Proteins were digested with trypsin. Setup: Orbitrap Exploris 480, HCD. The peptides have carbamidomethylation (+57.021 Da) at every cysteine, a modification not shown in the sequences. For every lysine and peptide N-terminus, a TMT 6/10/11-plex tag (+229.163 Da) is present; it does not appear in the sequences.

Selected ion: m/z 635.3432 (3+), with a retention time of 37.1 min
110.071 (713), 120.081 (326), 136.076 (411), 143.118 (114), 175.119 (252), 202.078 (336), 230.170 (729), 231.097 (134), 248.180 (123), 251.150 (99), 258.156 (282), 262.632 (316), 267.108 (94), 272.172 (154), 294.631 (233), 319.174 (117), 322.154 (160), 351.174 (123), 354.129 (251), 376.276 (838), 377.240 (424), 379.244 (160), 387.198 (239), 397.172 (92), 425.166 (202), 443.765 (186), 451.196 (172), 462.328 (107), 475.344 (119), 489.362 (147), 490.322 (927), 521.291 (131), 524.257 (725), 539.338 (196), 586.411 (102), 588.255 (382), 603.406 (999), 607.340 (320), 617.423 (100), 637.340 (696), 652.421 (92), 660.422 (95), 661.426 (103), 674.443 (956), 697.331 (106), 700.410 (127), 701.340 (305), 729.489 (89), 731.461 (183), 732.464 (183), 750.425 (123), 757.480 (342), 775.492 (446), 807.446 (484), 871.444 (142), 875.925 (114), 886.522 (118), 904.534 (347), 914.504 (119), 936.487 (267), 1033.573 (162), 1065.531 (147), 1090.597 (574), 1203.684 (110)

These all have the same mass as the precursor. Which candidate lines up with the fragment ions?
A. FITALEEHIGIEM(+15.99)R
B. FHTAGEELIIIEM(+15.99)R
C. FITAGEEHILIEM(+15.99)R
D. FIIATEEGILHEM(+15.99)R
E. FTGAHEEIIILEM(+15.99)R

D, peptide FIIATEEGILHEM(+15.99)R. b and y ions with a match: 9 for A, 4 for B, 5 for C, 17 for D and 4 for E.

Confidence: 99%
Peak identities:
| m/z | ion |
|---|---|
| 603.406 | b3 |
| 674.443 | b4 |
| 490.322 | b2 |
| 230.170 | whole tag |
| 524.257 | y4-CH4SO |
| 110.071 | imm. H |
| 637.340 | y5-CH4SO |
| 1090.597 | b8 |
| 807.446 | y7-CH4SO |
| 775.492 | b5 |
| 377.240 | b1 |
| 588.255 | y4 |
| 904.534 | b6 |
| 757.480 | b5-H2O |
| 120.081 | imm. F |
| 262.632 | y4-CH4SO 2+ |
| 701.340 | y5 |
| 258.156 | y2-CH4SO |
| 936.487 | y8-CH4SO |
| 175.119 | y1 |
| 387.198 | y3-CH4SO |
| 294.631 | y4 2+ |
| 451.196 | y3 |
| 1033.573 | b7 |
| 322.154 | y2 |
| 1065.531 | y9-CH4SO |
| 871.444 | y7 |
| 231.097 | internal TE |
| 750.425 | y6-CH4SO |
| 351.174 | y5 2+ |
| 886.522 | b6-H2O |
| 319.174 | y5-CH4SO 2+ |
| 1203.684 | b9 |
| 462.328 | a2 |
| 251.150 | internal LH |
| 267.108 | internal HE |